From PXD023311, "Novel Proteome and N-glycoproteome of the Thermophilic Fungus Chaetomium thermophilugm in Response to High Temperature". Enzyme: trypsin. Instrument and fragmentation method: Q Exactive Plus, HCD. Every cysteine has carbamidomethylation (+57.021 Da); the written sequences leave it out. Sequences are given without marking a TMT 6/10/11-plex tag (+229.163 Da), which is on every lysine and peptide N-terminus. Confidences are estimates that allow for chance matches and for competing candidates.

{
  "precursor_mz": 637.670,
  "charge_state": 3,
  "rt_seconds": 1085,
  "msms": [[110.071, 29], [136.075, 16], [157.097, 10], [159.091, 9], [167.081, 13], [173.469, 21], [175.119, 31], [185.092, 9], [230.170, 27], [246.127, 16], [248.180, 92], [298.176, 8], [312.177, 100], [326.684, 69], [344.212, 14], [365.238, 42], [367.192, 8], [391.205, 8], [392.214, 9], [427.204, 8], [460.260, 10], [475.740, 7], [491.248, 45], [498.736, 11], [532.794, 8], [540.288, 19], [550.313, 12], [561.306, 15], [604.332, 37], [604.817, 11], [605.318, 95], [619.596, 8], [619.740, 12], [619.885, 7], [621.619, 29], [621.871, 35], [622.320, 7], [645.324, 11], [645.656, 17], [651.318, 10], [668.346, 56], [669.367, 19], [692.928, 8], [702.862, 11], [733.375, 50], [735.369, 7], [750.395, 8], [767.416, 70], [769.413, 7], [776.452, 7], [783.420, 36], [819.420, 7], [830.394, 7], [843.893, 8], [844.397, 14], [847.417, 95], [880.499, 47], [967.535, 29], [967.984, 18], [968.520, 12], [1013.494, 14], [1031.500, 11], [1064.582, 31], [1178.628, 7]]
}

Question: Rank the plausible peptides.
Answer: NM[+15.9949]LENPSLVQLDHR, firm, 99%

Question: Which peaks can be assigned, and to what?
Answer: 312.177 [y2], 847.417 [b5], 767.416 [y6], 668.346 [y5], 733.375 [b4], 880.499 [y7], 491.248 [b2], 604.332 [b3], 783.420 [b5-64], 1064.582 [y9], 175.119 [y1], 967.535 [y8], 110.071 [H immonium], 230.170 [whole tag], 540.288 [y4], 1013.494 [b7-18], 344.212 [b1], 167.081 [internal-PS-18], 1031.500 [b7], 651.318 [y5-17], 157.097 [internal-PS-28], 185.092 [internal-PS], 532.794 [y9^2], 427.204 [y3], 298.176 [internal-PSL], 750.395 [y6-17], 819.420 [a5], 1178.628 [y10], 830.394 [b5-17]